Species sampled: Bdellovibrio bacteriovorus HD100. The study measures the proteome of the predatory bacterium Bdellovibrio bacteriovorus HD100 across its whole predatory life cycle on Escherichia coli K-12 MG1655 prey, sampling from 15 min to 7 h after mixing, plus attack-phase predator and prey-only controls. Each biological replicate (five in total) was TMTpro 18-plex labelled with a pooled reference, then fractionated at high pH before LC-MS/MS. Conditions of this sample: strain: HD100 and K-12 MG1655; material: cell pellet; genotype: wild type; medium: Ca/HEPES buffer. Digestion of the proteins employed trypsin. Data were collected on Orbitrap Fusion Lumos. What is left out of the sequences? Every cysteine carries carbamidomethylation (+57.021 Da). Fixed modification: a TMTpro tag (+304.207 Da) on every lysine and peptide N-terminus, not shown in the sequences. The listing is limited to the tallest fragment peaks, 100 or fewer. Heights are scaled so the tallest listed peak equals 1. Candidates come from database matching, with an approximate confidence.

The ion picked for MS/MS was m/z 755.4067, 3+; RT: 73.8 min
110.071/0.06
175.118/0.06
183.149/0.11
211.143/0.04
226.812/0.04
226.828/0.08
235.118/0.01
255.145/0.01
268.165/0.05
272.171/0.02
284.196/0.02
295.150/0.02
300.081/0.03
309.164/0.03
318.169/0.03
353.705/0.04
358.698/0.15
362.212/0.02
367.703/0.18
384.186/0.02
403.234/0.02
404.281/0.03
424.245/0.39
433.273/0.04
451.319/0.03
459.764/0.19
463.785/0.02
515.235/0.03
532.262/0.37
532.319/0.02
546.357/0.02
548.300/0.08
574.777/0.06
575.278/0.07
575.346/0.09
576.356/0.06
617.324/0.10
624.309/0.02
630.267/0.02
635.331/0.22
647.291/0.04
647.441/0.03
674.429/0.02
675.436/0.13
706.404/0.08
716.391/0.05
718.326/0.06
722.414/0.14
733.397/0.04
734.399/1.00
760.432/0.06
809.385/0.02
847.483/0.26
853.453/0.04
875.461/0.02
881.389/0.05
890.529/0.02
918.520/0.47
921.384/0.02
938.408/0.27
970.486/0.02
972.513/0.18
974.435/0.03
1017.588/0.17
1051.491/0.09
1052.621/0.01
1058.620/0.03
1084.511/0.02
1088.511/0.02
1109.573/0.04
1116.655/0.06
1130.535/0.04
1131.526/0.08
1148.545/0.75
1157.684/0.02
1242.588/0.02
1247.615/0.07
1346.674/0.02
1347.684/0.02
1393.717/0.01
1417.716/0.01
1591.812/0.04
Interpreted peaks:
ion	m/z
immonium H	110.071
y1	175.118
internal-PI-CO	183.149
internal-PI	211.143
internal-PIG	268.165
internal-VIA	284.196
y2-NH3	295.150
b1	433.273
y4-NH3	515.235
y4	532.262
b2	548.300
y10²⁺	574.777
y10²⁺ iso1	575.278
b3-H2O	617.324
y11²⁺	624.309
y5-NH3	630.267
b3	635.331
y5	647.291
a4	706.404
b4-H2O	716.391
y6	718.326
b4	734.399
b5	847.483
y7	881.389
a6	890.529
b6	918.520
y8-NH3	921.384
y8	938.408
b7	1017.588
y9	1051.491
b8	1116.655
y10-H2O	1130.535
y10-NH3	1131.526
y10	1148.545
y11	1247.615
y12	1346.674
y12 iso1	1347.684
y13	1417.716
Candidates, best first:
1) QDSVIAVVPIGYADGYHR (prob. 99%)
Mods: only the fixed ones | Elemental formula: C96[13C]7H159N25[15N]2O30 | Explained intensity: 67% | Measured neutral mass: 2263.198 Da | Stretches of unproven order: G15-H17
Further peaks fit a co-eluting peptide: TIGVPTANVHPDVEFIPR (3+, m/z 756.09): y2 272.171, b4 675.436, y6 760.432, y7 875.461, y8 972.513, b8 1058.620, y9 1109.573, b9 1157.684, y12 1393.717, y14 1591.812